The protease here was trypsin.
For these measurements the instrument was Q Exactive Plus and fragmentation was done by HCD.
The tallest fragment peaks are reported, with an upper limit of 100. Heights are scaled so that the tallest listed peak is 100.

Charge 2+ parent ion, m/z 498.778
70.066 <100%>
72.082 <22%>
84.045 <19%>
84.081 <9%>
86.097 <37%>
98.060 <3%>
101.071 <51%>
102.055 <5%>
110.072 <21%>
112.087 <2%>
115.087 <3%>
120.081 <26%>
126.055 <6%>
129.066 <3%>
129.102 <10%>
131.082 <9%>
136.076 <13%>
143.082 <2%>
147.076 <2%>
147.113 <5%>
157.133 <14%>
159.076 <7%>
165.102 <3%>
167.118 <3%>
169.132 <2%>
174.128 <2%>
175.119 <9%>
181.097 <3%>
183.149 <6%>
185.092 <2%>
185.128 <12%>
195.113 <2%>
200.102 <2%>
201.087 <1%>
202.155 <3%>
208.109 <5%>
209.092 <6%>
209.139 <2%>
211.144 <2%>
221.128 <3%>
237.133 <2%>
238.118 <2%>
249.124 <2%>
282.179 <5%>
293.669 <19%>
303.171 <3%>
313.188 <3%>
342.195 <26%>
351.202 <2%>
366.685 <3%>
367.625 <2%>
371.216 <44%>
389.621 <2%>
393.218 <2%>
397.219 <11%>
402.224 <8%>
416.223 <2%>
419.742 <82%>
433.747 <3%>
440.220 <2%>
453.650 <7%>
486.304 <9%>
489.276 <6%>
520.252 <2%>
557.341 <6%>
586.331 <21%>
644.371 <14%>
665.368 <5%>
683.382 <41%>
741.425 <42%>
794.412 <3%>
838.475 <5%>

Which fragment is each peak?
175.119 y1; 486.304 y4; 557.341 y5; 644.371 y6; 741.425 y7; 371.216 y7^2; 838.475 y8; 419.742 y8^2; 159.076 b2; 238.118 b3-18; 131.082 a2; 167.118 internal PP-28; 185.092 internal PS; 195.113 internal PP; 70.066 immonium P; 86.097 immonium L/I; 112.087 immonium R-17

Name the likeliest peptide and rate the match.
SAPPSAPTLR
ID confidence: confident
Could also be: none in contention

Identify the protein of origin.
Tetratricopeptide repeat family protein (CCNA_01396, A0A0H3C996), residues 261 to 270.

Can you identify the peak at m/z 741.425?
You are looking at y7 at m/z 741.425, which corresponds to the last 7 residues (PSAPTLR), charge 1+.

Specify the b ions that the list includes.
b2.